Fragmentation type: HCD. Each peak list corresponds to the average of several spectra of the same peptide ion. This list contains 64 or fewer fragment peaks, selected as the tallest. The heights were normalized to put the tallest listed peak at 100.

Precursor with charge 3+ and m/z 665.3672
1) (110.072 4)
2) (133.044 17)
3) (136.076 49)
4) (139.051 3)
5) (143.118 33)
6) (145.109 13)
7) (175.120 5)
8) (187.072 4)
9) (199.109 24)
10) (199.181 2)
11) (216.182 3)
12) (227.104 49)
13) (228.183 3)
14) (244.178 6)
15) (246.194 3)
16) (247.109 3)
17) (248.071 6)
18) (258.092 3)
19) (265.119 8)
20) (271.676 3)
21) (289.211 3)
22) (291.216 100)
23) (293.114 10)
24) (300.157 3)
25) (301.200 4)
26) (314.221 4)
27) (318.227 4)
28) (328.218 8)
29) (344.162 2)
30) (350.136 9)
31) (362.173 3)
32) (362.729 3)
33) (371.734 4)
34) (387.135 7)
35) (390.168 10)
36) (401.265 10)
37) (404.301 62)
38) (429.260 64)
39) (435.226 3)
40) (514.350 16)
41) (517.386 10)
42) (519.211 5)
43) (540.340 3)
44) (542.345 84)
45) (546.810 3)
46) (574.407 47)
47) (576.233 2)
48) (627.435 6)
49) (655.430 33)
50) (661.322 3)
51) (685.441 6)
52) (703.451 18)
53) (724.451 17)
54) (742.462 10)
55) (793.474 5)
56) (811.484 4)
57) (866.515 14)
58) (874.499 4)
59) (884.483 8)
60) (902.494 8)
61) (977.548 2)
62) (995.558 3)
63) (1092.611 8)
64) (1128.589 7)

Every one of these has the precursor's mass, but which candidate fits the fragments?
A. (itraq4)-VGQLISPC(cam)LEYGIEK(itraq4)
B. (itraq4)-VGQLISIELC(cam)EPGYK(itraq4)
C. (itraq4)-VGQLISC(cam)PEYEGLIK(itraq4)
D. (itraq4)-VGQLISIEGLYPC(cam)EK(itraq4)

Choose C, (itraq4)-VGQLISC(cam)PEYEGLIK(itraq4). Matched b and y fragment ions: 8 for A, 7 for B, 17 for C and 7 for D.

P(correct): 0.99
Peak labels:
mz,ion
133.044,Imm-C(cam)
136.076,Imm-Y
145.109,tag ion
187.072,internal EG
199.109,internal PE-CO
216.182,a1
227.104,internal PE
244.178,b1
248.071,internal SC(cam)
258.092,internal C(cam)P
265.119,internal EY-CO
291.216,y1
293.114,internal EY
300.157,internal EGL
301.200,b2
350.136,internal YEG
387.135,internal C(cam)PE
390.168,internal PEY
401.265,a3
404.301,y2
429.260,b3
514.350,a4
517.386,y3
519.211,internal PEYE
542.345,b4
546.810,y8++
574.407,y4
576.233,internal PEYEG
627.435,a5
655.430,b5
685.441,y5-H2O
703.451,y5
724.451,b6-H2O
742.462,b6
866.515,y6
874.499,a7
884.483,b7-H2O
902.494,b7
977.548,y7-H2O
995.558,y7
1092.611,y8
1128.589,b9